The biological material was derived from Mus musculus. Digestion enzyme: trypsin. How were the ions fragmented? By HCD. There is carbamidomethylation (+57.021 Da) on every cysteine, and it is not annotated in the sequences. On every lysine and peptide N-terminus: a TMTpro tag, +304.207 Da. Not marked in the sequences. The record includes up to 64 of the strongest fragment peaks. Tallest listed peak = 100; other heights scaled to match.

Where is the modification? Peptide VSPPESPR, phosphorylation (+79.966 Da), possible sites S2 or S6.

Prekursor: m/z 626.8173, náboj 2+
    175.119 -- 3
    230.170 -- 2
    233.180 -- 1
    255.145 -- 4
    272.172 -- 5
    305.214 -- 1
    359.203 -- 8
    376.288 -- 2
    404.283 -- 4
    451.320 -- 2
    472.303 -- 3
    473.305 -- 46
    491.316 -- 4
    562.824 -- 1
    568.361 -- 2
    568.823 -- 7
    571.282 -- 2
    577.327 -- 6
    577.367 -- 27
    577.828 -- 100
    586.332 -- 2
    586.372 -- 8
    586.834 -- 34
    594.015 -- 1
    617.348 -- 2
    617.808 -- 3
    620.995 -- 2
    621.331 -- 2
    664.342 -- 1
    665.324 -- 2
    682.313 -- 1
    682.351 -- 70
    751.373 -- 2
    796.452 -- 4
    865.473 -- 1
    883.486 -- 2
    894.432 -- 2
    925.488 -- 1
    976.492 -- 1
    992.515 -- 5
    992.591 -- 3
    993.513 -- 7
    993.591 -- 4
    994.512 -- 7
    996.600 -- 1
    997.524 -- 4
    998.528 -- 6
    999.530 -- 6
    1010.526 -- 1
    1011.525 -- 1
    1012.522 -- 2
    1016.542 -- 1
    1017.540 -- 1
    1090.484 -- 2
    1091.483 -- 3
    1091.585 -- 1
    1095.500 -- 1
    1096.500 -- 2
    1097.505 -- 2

The modification is located at S2, i.e. VS[Phospho]PPESPR. Fits S2, not S6: y3 at 359.203, b2 at 571.282 and y6 at 682.351.

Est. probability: 0.99
Marked peaks: [(175.119, "y1"), (272.172, "y2"), (359.203, "y3"), (682.351, "y6"), (404.283, "b1"), (571.282, "b2"), (894.432, "b5"), (255.145, "y2-NH3"), (664.342, "y6-H2O"), (665.324, "y6-NH3"), (751.373, "y7-H3PO4"), (473.305, "b2-H3PO4"), (796.452, "b5-H3PO4"), (883.486, "b6-H3PO4"), (376.288, "a1"), (577.828, "prec-H3PO4++"), (617.808, "prec-H2O++"), (305.214, "cleaved tag")]